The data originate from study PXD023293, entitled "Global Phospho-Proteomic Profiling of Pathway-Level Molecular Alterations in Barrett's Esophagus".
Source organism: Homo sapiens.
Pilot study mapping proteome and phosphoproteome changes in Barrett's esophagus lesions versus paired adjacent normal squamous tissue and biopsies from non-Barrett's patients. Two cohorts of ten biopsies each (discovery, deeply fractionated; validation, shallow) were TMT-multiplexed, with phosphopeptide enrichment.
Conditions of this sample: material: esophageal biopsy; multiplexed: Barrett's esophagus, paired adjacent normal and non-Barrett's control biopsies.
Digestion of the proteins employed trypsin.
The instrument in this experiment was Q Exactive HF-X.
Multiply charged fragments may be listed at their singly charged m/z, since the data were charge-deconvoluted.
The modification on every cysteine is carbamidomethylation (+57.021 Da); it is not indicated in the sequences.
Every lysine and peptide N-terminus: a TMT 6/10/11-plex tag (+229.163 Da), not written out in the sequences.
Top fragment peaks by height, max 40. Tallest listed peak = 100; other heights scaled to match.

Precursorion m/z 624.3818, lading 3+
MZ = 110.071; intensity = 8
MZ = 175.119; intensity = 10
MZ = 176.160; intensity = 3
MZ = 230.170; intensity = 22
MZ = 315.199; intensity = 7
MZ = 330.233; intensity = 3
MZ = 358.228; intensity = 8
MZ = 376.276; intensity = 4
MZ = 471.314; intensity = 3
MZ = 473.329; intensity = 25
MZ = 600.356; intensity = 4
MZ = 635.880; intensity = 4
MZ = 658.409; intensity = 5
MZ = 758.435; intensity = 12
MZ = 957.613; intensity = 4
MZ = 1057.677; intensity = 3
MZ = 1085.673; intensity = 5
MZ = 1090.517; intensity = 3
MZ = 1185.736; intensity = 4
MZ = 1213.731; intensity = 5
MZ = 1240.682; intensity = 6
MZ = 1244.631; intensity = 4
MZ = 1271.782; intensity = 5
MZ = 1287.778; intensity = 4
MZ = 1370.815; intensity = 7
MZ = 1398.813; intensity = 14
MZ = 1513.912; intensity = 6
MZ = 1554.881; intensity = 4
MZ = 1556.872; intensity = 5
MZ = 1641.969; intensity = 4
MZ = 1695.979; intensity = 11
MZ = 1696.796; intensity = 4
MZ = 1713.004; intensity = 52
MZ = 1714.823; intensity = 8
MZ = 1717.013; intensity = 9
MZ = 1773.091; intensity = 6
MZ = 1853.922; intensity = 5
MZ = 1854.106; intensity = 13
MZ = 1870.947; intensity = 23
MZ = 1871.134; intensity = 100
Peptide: QLEKQQGQPK (99%)
PTMs: only the fixed ones | Molecular formula: C74[13C]12H146N19[15N]3O23 | Precursor error: -0.5 ppm | Cleavages seen: 9 of 9 | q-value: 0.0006 | Species: Homo sapiens | Measured neutral mass: 1870.124 Da | Stretches of unproven order: none
Explained peaks:
m/z 376.276: y1
m/z 473.329: y2
m/z 658.409: y4
m/z 1271.782: y7
m/z 1513.912: y9
m/z 358.228: b1
m/z 471.314: b2
m/z 600.356: b3
m/z 957.613: b4
m/z 1085.673: b5
m/z 1213.731: b6
m/z 635.880: b7^2
m/z 1398.813: b8
m/z 330.233: a1
m/z 1057.677: a5
m/z 1185.736: a6
m/z 1370.815: a8
m/z 1871.134: parent
m/z 230.170: whole tag